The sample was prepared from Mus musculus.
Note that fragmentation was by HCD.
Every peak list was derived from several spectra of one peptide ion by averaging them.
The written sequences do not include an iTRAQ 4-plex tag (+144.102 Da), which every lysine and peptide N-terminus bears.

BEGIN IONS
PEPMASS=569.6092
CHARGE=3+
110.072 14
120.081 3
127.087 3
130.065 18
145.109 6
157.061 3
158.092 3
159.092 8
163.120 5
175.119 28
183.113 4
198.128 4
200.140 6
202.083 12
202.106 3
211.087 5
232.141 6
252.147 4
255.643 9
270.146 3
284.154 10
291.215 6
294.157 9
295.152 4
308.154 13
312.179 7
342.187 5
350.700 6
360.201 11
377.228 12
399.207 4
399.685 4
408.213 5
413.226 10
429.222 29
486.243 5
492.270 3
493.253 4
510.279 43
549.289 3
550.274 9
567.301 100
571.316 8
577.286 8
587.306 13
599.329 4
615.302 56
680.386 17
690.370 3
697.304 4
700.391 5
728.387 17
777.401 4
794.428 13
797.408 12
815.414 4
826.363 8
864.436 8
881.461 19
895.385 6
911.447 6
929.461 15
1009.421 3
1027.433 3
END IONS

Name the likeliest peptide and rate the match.
SQS[Phospho]WLSNIGPTHR (confidence 98%)

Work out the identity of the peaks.
110.072 Imm-H, 145.109 tag ion, 158.092 y1-NH3, 159.092 Imm-W, 175.119 y1, 202.083 int(SN), 232.141 b1, 255.643 y4²⁺, 284.154 y5²⁺, 295.152 y2-NH3, 312.179 y2, 342.187 b2-H2O, 360.201 b2, 413.226 y3, 429.222 b3-H3PO4, 492.270 y4-H2O, 493.253 y4-NH3, 510.279 y4, 549.289 y5-H2O, 550.274 y5-NH3, 567.301 y5, 615.302 b4-H3PO4, 680.386 y6, 728.387 b5-H3PO4, 777.401 y7-NH3, 794.428 y7, 815.414 b6-H3PO4, 826.363 b5, 864.436 y8-NH3, 881.461 y8, 895.385 b6-H2O, 929.461 b7-H3PO4, 1009.421 b7-H2O, 1027.433 b7

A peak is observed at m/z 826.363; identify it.
m/z 826.363 corresponds to b5, i.e. the first 5 residues (SQSWL), charge 1+.

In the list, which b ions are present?
b1, b2, b5 and b7.

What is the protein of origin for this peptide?
Guanine nucleotide exchange factor subunit RIC1 (Ric1, Q69ZJ7), residues 1169 to 1181.